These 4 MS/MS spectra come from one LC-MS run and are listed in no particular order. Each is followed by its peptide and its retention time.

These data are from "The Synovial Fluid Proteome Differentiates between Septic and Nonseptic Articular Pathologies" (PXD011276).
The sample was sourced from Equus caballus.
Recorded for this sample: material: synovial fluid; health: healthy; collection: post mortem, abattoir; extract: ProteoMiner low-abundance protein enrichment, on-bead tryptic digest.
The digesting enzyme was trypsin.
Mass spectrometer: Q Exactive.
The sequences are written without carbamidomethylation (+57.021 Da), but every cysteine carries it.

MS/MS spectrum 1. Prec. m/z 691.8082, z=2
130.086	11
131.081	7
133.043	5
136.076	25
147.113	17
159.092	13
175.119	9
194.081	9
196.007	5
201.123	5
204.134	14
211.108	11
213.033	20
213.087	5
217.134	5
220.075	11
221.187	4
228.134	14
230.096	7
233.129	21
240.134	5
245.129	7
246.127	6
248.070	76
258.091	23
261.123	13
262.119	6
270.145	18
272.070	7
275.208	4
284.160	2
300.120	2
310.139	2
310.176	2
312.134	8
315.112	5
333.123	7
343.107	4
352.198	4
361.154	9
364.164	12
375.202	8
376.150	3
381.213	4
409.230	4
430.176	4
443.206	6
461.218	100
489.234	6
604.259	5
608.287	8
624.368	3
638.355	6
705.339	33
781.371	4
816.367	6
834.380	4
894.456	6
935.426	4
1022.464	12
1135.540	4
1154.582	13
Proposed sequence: SCISTEPFPCGK [99%]
Peaks accounted for: 461.218 y4 | 248.070 b2 | 705.339 y6 | 258.091 int. PC | 147.113 y1 | 204.134 y2 | 364.164 y3 | 1022.464 y9 | 130.086 y1-NH3 | 220.075 a2 | 361.154 b3 | 608.287 y5 | 230.096 int. PC-CO | 245.129 int. PF | 443.206 y4-H2O | 816.367 y7-H2O | 133.043 imm(C(cam)) | 201.123 int. IS | 315.112 int. PCG | 217.134 int. PF-CO | 1135.540 y10 | 834.380 y7 | 935.426 y8 | 430.176 b4-H2O
Retention time: 33.1 min

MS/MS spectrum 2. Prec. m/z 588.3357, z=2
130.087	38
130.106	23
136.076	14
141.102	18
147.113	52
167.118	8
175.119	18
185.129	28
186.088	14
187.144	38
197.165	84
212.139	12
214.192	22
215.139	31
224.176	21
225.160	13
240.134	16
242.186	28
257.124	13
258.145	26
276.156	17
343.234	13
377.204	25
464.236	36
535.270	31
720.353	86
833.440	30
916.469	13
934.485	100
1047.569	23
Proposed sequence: KITIGQASTEK [99%]
Peaks accounted for: 934.485 y9 | 720.353 y7 | 147.113 y1 | 187.144 int. IT-CO | 130.087 y1-NH3 | 464.236 y4 | 535.270 y5 | 215.139 int. IT | 833.440 y8 | 242.186 b2 | 258.145 y2-H2O | 377.204 y3 | 1047.569 y10 | 214.192 a2 | 224.176 b2-H2O | 276.156 y2 | 186.088 int. GQ | 257.124 int. GQA | 225.160 b2-NH3 | 343.234 b3 | 916.469 y9-H2O
Retention time: 18.4 min

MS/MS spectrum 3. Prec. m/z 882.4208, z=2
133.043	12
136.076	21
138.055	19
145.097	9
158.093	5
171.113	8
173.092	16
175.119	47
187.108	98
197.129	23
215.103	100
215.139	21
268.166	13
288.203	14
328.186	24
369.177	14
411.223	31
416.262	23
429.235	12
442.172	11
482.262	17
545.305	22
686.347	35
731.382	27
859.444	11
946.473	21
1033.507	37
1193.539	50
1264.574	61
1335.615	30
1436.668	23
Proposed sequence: DVLTAACSSQWEQLR [99%]
Peaks accounted for: 215.103 b2 | 187.108 a2 | 1264.574 y10 | 1193.539 y9 | 175.119 y1 | 1033.507 y8 | 411.223 b4-H2O | 1335.615 y11 | 731.382 y5 | 328.186 b3 | 416.262 y3 | 197.129 int. LT-H2O | 1436.668 y12 | 545.305 y4 | 215.139 int. LT | 946.473 y7 | 482.262 b5-H2O | 173.092 int. TA | 288.203 y2 | 133.043 imm(C(cam)) | 429.235 b4 | 859.444 y6 | 145.097 int. TA-CO | 158.093 y1-NH3
Retention time: 50.4 min

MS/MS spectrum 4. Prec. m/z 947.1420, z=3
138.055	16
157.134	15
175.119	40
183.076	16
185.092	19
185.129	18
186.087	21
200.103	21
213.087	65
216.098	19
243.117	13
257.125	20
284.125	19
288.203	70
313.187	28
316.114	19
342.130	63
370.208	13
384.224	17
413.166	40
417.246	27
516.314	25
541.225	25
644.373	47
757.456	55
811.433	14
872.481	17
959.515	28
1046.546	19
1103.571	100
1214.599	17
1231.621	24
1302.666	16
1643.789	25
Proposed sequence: ALQAGQLESQVAPDEAQGSSDLGAVELR [99%]
Peaks accounted for: 1103.571 y11 | 288.203 y2 | 213.087 int. PD | 342.130 int. PDE | 757.456 y7 | 644.373 y6 | 175.119 y1 | 413.166 int. APDE | 959.515 y9 | 313.187 b3 | 417.246 y3 | 516.314 y4 | 541.225 int. PDEAQ | 1643.789 y16 | 1231.621 y12 | 186.087 int. GQ | 200.103 int. QA | 257.125 int. QAG | 1046.546 y10 | 316.114 int. DEA | 185.092 int. PD-CO | 284.125 int. APD | 216.098 int. SQ | 185.129 b2 | 872.481 y8 | 1214.599 y12-NH3 | 384.224 b4 | 1302.666 y13 | 157.134 a2 | 811.433 b8 | 370.208 int. LQAG
Retention time: 49.5 min